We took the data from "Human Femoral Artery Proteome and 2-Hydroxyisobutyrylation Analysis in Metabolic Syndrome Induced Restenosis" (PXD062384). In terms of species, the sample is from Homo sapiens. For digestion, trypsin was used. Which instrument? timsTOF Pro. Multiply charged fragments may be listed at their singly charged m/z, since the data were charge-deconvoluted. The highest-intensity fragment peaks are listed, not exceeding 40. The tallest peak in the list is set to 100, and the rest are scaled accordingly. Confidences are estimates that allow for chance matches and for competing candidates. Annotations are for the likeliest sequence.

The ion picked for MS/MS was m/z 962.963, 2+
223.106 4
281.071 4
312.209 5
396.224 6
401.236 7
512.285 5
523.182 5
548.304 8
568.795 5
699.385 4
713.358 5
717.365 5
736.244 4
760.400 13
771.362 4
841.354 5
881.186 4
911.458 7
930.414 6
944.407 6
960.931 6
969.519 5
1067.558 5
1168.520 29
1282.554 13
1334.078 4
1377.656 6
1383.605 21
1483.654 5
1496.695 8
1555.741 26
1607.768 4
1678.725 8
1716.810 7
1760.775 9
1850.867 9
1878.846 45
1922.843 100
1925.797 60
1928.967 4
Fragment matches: 401.236 = b4 | 548.304 = b5
Peptide: SVTIFVQSNQGEEETTR
Confidence: outside chance
Precursor neutral mass: 1923.911 Da